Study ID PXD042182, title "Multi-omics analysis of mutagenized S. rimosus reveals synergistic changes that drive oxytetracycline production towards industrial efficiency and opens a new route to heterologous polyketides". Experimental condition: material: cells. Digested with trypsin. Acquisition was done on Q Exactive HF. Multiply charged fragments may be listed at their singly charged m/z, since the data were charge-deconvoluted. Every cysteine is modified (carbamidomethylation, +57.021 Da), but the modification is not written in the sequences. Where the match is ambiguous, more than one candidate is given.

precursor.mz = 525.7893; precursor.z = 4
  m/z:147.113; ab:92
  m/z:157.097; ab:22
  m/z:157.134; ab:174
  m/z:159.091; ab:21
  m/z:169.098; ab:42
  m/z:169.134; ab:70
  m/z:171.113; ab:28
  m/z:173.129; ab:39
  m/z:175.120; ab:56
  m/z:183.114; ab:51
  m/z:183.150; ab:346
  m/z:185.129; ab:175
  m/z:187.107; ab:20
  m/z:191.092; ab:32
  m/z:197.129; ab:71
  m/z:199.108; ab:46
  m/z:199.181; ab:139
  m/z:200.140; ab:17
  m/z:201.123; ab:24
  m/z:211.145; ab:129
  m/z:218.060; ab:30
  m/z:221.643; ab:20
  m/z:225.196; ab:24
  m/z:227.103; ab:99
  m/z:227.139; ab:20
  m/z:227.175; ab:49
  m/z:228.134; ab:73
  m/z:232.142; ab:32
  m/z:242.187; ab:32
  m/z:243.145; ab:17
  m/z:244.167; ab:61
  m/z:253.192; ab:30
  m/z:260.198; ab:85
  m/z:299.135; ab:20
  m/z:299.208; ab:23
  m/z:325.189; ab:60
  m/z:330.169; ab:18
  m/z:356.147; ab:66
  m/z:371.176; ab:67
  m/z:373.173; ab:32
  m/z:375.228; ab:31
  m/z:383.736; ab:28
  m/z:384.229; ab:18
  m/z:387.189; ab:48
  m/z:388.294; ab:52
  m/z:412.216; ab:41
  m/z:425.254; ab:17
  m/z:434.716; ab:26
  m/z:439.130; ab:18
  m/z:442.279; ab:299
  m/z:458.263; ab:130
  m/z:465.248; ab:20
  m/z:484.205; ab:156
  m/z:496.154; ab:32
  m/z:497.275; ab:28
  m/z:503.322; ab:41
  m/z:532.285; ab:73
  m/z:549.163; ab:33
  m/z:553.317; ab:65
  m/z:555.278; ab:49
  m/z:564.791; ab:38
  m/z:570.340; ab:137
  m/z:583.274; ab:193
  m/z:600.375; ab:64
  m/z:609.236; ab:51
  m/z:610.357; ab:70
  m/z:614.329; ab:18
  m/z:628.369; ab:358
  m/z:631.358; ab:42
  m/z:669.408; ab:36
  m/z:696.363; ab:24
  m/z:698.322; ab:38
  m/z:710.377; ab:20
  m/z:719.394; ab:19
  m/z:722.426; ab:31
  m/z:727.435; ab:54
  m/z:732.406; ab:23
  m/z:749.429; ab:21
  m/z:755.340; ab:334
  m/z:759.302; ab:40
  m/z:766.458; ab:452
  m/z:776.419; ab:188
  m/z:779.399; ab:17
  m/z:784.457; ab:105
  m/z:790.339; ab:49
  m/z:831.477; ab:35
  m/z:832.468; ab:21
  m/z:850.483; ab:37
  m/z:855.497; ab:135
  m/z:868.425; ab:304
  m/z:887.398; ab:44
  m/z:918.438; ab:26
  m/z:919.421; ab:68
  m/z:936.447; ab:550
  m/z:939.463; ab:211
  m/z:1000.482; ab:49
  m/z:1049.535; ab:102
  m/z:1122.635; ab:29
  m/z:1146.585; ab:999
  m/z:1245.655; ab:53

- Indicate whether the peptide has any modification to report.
  Negative.

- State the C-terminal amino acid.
  K, that is, lysine.

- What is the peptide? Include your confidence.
    KLTDLGVGAVPICGTDDKLK 0.99

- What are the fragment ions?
  147.113 = y1 | 260.198 = y2 | 388.294 = y3 | 503.322 = y4 | 719.394 = y6 | 776.419 = y7 | 936.447 = y8 | 1049.535 = y9 | 1146.585 = y10 | 1245.655 = y11 | 242.187 = b2 | 458.263 = b4 | 628.369 = b6 | 727.435 = b7 | 784.457 = b8 | 855.497 = b9 | 918.438 = y8-18 | 919.421 = y8-17 | 564.791 = y10-18^2+ | 610.357 = b6-18 | 600.375 = a6 | 157.097 = internal-GV | 169.134 = internal-VP-28 | 171.113 = internal-LG | 183.150 = internal-PI-28 | 197.129 = internal-VP | 211.145 = internal-PI | 218.060 = internal-CG | 228.134 = internal-VGA | 325.189 = internal-GAVP | 330.169 = internal-LTD | 371.176 = internal-PIC | 387.189 = internal-TDLG

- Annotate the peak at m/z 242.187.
  The signal at m/z 242.187 corresponds to b2, namely the first 2 residues (KL), charge 1+.

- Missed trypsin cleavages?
  The number of missed sites is 2: after K1 and K18.